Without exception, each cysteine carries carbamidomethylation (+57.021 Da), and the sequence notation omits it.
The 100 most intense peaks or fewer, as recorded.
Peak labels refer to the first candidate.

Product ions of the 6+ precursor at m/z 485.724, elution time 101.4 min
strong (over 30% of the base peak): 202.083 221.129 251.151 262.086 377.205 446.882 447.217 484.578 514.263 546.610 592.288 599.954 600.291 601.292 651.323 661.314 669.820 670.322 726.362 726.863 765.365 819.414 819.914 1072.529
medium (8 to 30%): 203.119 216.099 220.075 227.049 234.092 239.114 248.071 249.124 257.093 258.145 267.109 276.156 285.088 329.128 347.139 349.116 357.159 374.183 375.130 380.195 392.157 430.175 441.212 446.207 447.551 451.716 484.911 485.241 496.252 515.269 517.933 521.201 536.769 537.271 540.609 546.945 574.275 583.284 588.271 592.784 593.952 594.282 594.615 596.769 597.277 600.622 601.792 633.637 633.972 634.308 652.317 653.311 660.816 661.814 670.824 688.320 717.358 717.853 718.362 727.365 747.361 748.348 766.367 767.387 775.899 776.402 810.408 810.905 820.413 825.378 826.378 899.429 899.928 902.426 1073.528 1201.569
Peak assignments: y2 +EK at 276.156, y3 +T at 377.205, y4 +H at 514.263, y5 +H at 651.323, y6 +N at 765.365, y7 +H at 902.426, y7(2+) at 451.716, y9 +GL at 1072.529, y9(2+) at 536.769, y10 +E at 1201.569, y10(2+) at 601.292, y11(2+) +H at 669.820, y11(3+) at 446.882, y12(2+) +L at 726.362, y13(2+) +V at 775.899, y14(2+) +S at 819.414, y14(3+) at 546.610, y15(2+) +C at 899.429, y15(3+) at 599.954, y16(3+) +T at 633.637, b2 +SN at 202.083, b3 +W[Trp->Kynurenin] at 392.157, b4 +E at 521.201, y2-H2O at 258.145, y4-H2O at 496.252, y4-NH3(2+) at 249.124, y6-H2O at 747.361, y6-H2O(2+) at 374.183, y10-H2O(2+) at 592.288, y11-H2O(2+) at 660.816, y12-H2O(2+) at 717.358, y12-NH3(2+) at 717.853, y13-NH3(2+) at 767.387, y14-H2O(2+) at 810.408, y14-NH3(2+) at 810.905, b3-NH3 at 375.130, internal NT at 216.099, internal CS-CO at 220.075, internal TC-CO at 234.092, internal HT at 239.114, internal CS at 248.071, internal LH at 251.151, internal TC at 262.086, internal HE at 267.109, internal CSV-H2O at 329.128, internal CSV at 347.139, internal TCS at 349.116, internal LHE at 380.195, y11(3+) isotope at 447.217, y11(3+) 2nd isotope at 447.551, y4 isotope at 515.269, y9(2+) isotope at 537.271, y14(3+) isotope at 546.945, y15(3+) isotope at 600.291, y15(3+) 2nd isotope at 600.622, y10(2+) isotope at 601.792, y16(3+) isotope at 633.972, y16(3+) 2nd isotope at 634.308, y11-H2O(2+) isotope at 661.314, y11-H2O(2+) 2nd isotope at 661.814, y11(2+) isotope at 670.322, y11(2+) 2nd isotope at 670.824, y12(2+) isotope at 726.863, y12(2+) 2nd isotope at 727.365, y6 isotope at 766.367, y13(2+) isotope at 776.402, y14(2+) isotope at 819.914, y14(2+) 2nd isotope at 820.413, y15(2+) isotope at 899.928, y9 isotope at 1073.528
Possible identities:
#1 SNW[Trp->Kynurenin]EAGNTFTCSVLHEGLHNHHTEK	fairly confident, 90%
Modified residues: oxidation to kynurenine on W3
Calculated mass: 2908.2947 Da
Explained intensity: 76%
Cleavages seen: 17 of 24
Measured neutral mass: 2908.300 Da

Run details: The proteins underwent trypsin digestion. Run on Q Exactive HF, fragmented with HCD.